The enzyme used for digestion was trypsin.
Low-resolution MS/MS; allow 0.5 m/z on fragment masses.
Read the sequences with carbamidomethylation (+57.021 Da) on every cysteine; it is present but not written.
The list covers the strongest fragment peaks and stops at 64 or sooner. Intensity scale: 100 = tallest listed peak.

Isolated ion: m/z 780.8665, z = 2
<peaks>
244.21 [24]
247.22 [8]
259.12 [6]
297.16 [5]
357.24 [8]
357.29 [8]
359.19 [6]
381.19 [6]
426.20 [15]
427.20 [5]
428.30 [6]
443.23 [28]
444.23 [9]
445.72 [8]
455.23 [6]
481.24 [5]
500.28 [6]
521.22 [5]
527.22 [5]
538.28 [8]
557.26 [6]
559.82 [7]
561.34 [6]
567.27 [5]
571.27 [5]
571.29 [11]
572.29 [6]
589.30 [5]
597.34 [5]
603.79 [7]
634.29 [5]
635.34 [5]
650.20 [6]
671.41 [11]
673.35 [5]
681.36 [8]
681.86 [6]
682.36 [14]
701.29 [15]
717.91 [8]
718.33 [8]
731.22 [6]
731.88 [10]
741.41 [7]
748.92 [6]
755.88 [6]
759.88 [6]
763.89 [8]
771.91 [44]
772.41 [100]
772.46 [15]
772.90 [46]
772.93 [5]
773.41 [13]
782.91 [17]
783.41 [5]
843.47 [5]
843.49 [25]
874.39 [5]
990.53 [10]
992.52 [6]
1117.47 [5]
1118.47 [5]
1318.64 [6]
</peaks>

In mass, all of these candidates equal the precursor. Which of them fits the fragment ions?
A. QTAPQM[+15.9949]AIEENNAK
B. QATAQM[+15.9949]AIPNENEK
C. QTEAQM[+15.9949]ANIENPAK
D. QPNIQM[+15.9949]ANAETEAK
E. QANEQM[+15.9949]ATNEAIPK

Final answer: E, QANEQM[+15.9949]ATNEAIPK. Matched b and y ion counts: 2 for A, 4 for B, 3 for C, 1 for D and 14 for E.

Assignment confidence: very strong
Annotation:
m/z 244.21: y2
m/z 297.16: b3-NH3
m/z 357.29: y3
m/z 426.20: b4-NH3
m/z 427.20: b4-NH3 isotope
m/z 428.30: y4
m/z 443.23: b4
m/z 444.23: b4 isotope
m/z 557.26: y5
m/z 559.82: y10++
m/z 571.29: b5
m/z 671.41: y6
m/z 681.36: y12++
m/z 701.29: b6-NH3
m/z 718.33: b6
m/z 771.91: parent-H2O++
m/z 772.41: y7
m/z 843.49: y8
m/z 990.53: y9